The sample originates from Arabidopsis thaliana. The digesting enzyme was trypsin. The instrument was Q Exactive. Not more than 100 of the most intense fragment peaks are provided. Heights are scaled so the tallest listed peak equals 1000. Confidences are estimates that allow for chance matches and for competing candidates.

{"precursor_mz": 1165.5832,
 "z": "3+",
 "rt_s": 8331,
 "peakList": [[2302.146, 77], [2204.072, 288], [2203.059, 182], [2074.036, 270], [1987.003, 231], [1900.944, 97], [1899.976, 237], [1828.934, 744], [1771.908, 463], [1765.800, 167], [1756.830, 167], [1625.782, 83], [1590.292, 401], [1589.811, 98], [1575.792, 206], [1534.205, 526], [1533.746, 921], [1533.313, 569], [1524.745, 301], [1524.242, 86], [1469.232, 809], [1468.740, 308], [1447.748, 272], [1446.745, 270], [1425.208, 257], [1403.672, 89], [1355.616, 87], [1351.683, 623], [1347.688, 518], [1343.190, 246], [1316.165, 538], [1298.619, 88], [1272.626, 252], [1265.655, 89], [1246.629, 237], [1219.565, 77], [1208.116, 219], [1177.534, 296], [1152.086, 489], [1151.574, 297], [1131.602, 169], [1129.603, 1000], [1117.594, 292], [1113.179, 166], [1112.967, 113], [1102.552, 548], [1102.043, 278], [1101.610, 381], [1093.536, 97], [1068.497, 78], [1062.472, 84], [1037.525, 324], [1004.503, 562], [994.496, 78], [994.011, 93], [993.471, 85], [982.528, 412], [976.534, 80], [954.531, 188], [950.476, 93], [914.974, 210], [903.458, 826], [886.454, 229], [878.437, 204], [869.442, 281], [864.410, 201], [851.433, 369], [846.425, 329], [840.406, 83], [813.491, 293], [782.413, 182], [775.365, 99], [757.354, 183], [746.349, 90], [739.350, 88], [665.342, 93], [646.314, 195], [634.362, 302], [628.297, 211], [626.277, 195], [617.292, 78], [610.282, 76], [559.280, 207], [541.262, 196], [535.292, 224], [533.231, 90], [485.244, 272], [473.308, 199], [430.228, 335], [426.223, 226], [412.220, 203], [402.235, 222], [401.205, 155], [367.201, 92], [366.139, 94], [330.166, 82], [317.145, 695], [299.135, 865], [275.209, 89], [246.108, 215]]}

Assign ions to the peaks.
  246.108 b3
  275.209 y2
  299.135 b4-H2O
  317.145 b4
  330.166 internal IES
  401.205 internal SAIE
  402.235 a5
  412.220 b5-H2O
  430.228 b5
  535.292 y4
  541.262 b6-H2O
  559.280 b6
  628.297 b7-H2O
  634.362 y5
  646.314 b7
  665.342 y12-H2O(2+)
  775.365 b8-H2O
  846.425 y7
  864.410 b9
  886.454 y16(2+)
  903.458 y8
  914.974 y17(2+)
  950.476 y18(2+)
  994.011 y19(2+)
  1004.503 y9
  1037.525 y20(2+)
  1062.472 b11-H2O
  1093.536 y21-NH3(2+)
  1102.043 y21(2+)
  1102.552 y21(2+) 13C
  1117.594 y10
  1151.574 y22(2+)
  1208.116 y23(2+)
  1246.629 y11
  1272.626 y24(2+)
  1316.165 y25(2+)
  1347.688 y12
  1351.683 y26(2+)
  1403.672 b14-H2O
  1425.208 y27(2+)
  1446.745 y13
  1447.748 y13 13C
  1468.740 y28(2+)
  1469.232 y28(2+) 13C
  1524.242 y29-H2O(2+)
  1524.745 y29-NH3(2+)
  1575.792 y14
  1589.811 y30(2+)
  1771.908 y16
  1828.934 y17
  1899.976 y18
  1987.003 y19
  2074.036 y20
  2203.059 y21
  2204.072 y21 13C
  2302.146 y22

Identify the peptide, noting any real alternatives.
#1 SASAIESFASELVESSAGPVEVTELTGPDVMEKK [strong]

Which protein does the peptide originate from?
Protein disulfide-isomerase 2-3 (PDIL2-3, O48773), residues 256 to 289.